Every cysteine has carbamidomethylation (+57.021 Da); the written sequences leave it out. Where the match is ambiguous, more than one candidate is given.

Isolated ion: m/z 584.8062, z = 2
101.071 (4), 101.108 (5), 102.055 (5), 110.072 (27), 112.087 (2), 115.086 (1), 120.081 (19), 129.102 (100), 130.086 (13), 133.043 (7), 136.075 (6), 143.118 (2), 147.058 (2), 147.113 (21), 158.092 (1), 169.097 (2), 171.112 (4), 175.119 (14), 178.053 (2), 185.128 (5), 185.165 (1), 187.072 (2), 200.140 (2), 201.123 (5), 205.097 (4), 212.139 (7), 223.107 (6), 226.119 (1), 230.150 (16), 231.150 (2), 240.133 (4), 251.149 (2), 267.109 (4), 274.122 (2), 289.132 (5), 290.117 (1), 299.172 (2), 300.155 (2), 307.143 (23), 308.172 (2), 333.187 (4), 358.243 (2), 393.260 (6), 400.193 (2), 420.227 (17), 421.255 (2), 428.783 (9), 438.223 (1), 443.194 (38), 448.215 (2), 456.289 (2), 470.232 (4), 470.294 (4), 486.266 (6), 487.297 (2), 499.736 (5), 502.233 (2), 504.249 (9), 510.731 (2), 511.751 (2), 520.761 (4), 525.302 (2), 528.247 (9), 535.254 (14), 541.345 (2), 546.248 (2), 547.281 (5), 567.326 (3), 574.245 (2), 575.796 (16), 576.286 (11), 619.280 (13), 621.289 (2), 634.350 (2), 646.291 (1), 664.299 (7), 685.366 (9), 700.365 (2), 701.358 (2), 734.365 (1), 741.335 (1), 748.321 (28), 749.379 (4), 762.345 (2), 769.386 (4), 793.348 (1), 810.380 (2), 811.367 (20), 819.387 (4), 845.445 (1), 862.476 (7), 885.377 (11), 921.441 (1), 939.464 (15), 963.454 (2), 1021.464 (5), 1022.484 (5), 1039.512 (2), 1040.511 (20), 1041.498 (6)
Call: KTKFEN[Deamidated]LCK
Confidence: very strong
Precursor error: +1.8 ppm
Share of listed intensity explained: 54%
Precursor neutral mass: 1167.598 Da
Identified fragments: 147.11 is y1 | 307.14 is y2 | 420.23 is y3 | 535.25 is y4 | 664.30 is y5 | 811.37 is y6 | 939.46 is y7 | 470.23 is y7^2+ | 1040.51 is y8 | 520.76 is y8^2+ | 230.15 is b2 | 358.24 is b3 | 634.35 is b5 | 749.38 is b6 | 862.48 is b7 | 1022.48 is b8 | 511.75 is b8^2+ | 129.10 is y1-H2O | 130.09 is y1-NH3 | 289.13 is y2-H2O | 290.12 is y2-NH3 | 646.29 is y5-H2O | 793.35 is y6-H2O | 921.44 is y7-H2O | 212.14 is b2-H2O | 487.30 is b4-H2O | 845.45 is b7-NH3 | 101.11 is a1 | 575.80 is prec-H2O^2+ | 576.29 is prec-NH3^2+ | 102.06 is immonium E | 120.08 is immonium F | 133.04 is immonium C(cam)

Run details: The sample derives from Homo sapiens. Experimental condition: material: ejaculated spermatozoa. The sample was digested using trypsin. For these spectra the fragmentation method was HCD.